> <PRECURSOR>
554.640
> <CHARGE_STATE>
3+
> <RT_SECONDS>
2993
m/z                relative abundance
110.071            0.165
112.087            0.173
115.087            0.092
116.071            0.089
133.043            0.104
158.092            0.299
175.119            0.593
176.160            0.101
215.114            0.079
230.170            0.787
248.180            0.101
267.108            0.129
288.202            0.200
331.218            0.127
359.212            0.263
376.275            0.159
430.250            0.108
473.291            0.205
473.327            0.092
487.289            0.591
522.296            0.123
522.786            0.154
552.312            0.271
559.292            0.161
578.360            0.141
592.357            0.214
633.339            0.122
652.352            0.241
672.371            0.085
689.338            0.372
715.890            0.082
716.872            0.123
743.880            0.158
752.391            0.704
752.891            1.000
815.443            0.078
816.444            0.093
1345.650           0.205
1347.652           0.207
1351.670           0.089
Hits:
- [+229.1629]-EAEGK[+229.1629]PLC[+57.0215]SGR - firm
Mods: a TMT 6/10/11-plex tag on the N-terminus, a TMT 6/10/11-plex tag on K5 and carbamidomethylation on C8
Chemical formula: C64[13C]8H122N18[15N]2O22S
Calculated mass: 1660.8972 Da
Intensity explained: 50%
Cleavages seen: 8 of 10
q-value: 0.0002
Order taken from the database: G4-K5, P6-L7
Marked peaks:
230.170	cleaved tag
175.119	y1
487.289	b5++
689.338	y6
158.092	y1-NH3
552.312	y8++
359.212	b1
652.352	y10++
592.357	b7++
112.087	Imm-R-NH3
559.292	b3
331.218	a1
430.250	b2
133.043	Imm-C(cam)
672.371	b8++
715.890	b9++
215.114	y2-NH3

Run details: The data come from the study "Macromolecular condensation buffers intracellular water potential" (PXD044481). Origin (species): Mus musculus. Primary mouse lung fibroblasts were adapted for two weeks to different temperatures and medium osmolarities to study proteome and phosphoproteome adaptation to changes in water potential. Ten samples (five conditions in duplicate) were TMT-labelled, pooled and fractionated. Sample details: material: primary lung fibroblasts; tmt channels: control, hypoosmotic, hyperosmotic, low temperature, high temperature (duplicates) mixed in one run. For digestion, trypsin was used. Precursors were fragmented using HCD; instrument: Q Exactive.